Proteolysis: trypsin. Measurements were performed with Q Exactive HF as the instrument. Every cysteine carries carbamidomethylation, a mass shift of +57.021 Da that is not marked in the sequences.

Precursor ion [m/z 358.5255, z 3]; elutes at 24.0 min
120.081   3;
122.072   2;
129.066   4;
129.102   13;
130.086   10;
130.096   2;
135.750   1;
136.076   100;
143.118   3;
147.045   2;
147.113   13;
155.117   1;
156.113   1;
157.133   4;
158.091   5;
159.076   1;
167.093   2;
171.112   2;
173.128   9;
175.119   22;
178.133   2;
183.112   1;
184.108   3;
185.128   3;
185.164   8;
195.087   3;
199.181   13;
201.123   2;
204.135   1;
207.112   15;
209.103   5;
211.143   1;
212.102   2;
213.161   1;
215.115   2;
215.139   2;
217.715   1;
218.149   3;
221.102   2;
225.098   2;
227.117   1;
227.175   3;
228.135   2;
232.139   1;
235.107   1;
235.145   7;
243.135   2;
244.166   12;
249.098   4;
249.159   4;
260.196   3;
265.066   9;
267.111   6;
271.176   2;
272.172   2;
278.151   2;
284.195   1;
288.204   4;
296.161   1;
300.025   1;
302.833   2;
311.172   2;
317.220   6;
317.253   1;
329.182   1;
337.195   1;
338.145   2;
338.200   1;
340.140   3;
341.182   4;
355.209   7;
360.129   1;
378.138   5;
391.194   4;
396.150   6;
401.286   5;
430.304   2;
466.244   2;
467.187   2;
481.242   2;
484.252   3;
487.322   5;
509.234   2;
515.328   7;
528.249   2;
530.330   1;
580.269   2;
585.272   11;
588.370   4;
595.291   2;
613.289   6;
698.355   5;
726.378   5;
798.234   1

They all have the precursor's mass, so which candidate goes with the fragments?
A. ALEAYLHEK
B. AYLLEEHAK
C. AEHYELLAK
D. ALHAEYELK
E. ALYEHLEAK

The answer is AYLLEEHAK, option B. Matched b and y ion counts: 3 for A, 7 for B, 3 for C, 4 for D and 4 for E.

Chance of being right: 99%
Annotation: 129.10 = y1-H2O, 130.09 = y1-NH3, 136.08 = imm. Y, 147.11 = y1, 201.12 = y2-NH3, 207.11 = a2, 218.15 = y2, 235.11 = b2, 337.20 = y3-H2O, 338.15 = internal-EHA, 355.21 = y3, 378.14 = internal-EEH-H2O, 396.15 = internal-EEH, 466.24 = y4-H2O, 467.19 = internal-EEHA, 484.25 = y4, 509.23 = internal-LEEH, 613.29 = y5, 726.38 = y6
Probably mixed in: GATGLGLK (2+, m/z 358.72): 129.07 = b2, 260.20 = y2, 317.22 = y3, 430.30 = y4, 487.32 = y5, 588.37 = y6